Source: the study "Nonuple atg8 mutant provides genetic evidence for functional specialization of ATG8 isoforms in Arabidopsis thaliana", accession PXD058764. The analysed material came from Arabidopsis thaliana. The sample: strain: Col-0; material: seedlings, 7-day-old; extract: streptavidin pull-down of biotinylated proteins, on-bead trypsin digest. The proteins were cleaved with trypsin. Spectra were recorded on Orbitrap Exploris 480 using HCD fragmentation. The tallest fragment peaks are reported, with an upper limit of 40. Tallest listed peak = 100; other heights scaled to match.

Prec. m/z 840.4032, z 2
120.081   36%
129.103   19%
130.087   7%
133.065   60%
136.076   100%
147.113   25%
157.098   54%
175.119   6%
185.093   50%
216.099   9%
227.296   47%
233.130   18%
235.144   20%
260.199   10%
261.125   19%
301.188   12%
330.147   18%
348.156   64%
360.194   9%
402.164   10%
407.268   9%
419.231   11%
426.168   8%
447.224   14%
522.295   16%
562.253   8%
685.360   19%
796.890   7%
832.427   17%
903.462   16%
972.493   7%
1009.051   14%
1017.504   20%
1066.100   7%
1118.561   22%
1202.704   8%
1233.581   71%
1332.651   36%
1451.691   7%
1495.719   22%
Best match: SPYVDTNAFYDFLK (0.99)
Molecular formula: C80H110N16O24
Calculated mass: 1678.7879 Da
Precursor error: +2.4 ppm
Matched intensity: 80%
Bond coverage: 13 of 13
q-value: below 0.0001
Measured neutral mass: 1678.792 Da
What each peak is: 147.113 is y1, 260.199 is y2, 407.268 is y3, 522.295 is y4, 685.360 is y5, 832.427 is y6, 903.462 is y7, 1017.504 is y8, 1118.561 is y9, 1233.581 is y10, 1332.651 is y11, 1495.719 is y12, 796.890 is y13 2+, 185.093 is b2, 348.156 is b3, 447.224 is b4, 562.253 is b5, 129.103 is y1-H2O, 130.087 is y1-NH3, 330.147 is b3-H2O, 157.098 is a2, 419.231 is a4, 216.099 is internal-TN, 233.130 is internal-PY-CO, 261.125 is internal-PY, 360.194 is internal-PYV, 402.164 is internal-DTNA, 426.168 is internal-FYD, 120.081 is immonium F, 136.076 is immonium Y